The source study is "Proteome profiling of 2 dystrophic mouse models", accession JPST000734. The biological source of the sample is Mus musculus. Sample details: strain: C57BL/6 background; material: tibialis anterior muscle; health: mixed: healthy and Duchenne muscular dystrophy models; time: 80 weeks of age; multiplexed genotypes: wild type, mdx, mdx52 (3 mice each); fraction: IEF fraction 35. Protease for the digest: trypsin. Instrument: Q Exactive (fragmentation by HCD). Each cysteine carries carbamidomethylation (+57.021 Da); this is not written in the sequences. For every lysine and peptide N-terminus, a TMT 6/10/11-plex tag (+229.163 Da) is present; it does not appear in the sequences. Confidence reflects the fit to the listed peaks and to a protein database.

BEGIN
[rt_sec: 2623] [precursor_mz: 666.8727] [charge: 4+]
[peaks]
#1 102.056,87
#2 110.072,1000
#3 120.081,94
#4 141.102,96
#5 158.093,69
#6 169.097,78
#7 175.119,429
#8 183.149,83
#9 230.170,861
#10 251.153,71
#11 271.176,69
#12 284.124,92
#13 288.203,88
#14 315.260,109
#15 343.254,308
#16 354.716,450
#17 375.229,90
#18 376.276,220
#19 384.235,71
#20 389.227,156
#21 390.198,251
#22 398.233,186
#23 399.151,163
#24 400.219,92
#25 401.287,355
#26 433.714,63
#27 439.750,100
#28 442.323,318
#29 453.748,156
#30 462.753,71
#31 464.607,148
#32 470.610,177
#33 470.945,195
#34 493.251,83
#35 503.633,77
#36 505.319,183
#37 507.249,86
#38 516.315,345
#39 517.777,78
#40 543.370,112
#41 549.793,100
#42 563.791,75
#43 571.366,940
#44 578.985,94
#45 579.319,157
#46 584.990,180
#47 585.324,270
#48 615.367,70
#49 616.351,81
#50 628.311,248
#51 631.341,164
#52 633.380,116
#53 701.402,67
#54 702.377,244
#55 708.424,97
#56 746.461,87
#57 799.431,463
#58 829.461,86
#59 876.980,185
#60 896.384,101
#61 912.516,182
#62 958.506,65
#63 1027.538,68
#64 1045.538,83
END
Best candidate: LVEHSEQKVEDLPADDILR
Estimated probability: 99%
PTMs: only the fixed ones
Chemical formula: C111[13C]8H196N28[15N]2O38
Cleavages seen: 17 of 18
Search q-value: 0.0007
Source protein: Dysferlin (Dysf, Q9ESD7)
Location: 566-584
Protein's organism: Mus musculus
Neutral mass: 2663.462 Da
Annotated peaks:
ion	m/z
y1	175.119
y2	288.203
y3	401.287
y4	516.315
y5	631.341
y6	702.377
y7	799.431
y7 2+	400.219
y8	912.516
y9	1027.538
b1	343.254
b2	442.323
b3	571.366
b4	708.424
b4 2+	354.716
b5 2+	398.233
b6 2+	462.753
b8 3+	470.610
b9 3+	503.633
b11 2+	876.980
b11 3+	584.990
y1-NH3	158.093
y2-NH3	271.176
b5-H2O 2+	389.227
b6-H2O 2+	453.748
b7-H2O 2+	517.777
a1	315.260
a3	543.370
internal PA-CO	141.102
internal PA	169.097
internal PAD	284.124
internal PADD	399.151
internal EQK	615.367
internal KVED	701.402
imm. E	102.056
imm. H	110.072
cleaved tag	230.170
b8 3+ isotope	470.945
b11 3+ isotope	585.324